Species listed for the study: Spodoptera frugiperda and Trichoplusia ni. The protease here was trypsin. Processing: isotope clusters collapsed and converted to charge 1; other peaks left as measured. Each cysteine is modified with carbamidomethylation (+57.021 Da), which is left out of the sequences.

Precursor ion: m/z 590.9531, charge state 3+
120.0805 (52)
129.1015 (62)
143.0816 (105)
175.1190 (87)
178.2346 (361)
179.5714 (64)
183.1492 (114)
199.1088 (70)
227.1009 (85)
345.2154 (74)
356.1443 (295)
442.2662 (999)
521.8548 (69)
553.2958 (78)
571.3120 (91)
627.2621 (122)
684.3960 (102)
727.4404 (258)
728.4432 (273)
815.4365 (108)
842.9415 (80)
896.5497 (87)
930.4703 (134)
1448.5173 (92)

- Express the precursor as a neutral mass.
  It is 1769.837 Da, since (m/z − 1.00728) × 3 gives that value.

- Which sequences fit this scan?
  * AAEPEEITDMLEPPTK (prob. 0.99)

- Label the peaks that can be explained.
  - y(4), 442.27
- internal EPE, 356.14
- y(8), 930.47
- b(6), 627.26
- y(7), 815.44
- b(2), 143.08
- y(6), 684.40
- y(5), 571.31
- y(5)-H2O, 553.30
- y(3), 345.22
- internal PT, 199.11
- y(1)-H2O, 129.10

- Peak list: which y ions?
  y3, y4, y5, y6, y7 and y8.